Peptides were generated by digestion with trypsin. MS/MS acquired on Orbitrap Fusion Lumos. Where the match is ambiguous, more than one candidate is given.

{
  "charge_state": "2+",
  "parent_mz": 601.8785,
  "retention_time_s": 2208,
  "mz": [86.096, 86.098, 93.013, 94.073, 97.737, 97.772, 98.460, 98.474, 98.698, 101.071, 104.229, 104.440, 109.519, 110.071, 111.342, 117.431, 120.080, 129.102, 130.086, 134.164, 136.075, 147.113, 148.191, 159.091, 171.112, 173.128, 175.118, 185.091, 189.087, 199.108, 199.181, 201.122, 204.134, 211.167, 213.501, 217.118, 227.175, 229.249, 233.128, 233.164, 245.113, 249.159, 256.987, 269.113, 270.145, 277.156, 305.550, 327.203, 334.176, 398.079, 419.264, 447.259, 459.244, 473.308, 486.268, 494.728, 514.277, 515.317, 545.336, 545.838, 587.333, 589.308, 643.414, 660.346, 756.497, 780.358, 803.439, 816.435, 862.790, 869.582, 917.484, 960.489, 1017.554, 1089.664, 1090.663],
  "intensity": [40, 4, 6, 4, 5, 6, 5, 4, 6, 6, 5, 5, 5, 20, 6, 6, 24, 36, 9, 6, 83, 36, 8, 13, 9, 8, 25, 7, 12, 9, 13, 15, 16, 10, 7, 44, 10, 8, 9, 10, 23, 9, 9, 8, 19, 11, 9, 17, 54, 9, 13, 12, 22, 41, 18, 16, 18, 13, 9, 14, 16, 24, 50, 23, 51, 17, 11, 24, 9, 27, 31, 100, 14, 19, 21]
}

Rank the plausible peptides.
1. IGYLLGLPTKK - high, 99%

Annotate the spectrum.
| m/z | ion |
|---|---|
| 147.113 | y1 |
| 473.308 | y4 |
| 643.414 | y6 |
| 756.497 | y7 |
| 869.582 | y8 |
| 1089.664 | y10 |
| 545.336 | y10^2+ |
| 171.112 | b2 |
| 334.176 | b3 |
| 447.259 | b4 |
| 129.102 | y1-H2O |
| 130.086 | y1-NH3 |
| 419.264 | a4 |
| 327.203 | internal-PTK |
| 86.096 | Imm-L/I |
| 136.075 | Imm-Y |
| 1090.663 | y10 iso1 |

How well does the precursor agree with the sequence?
The theoretical value, m/z 601.8790, yields a relative error of -0.8 ppm.

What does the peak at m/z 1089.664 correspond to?
The peak at m/z 1089.664 comes from y10, that is, the last 10 residues (GYLLGLPTKK), charge 1+.

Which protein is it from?
DNA-directed RNA polymerase subunit beta' (rpoC, A0A2G9IHY2), residues 120 to 130.

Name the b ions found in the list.
b2, b3 and b4.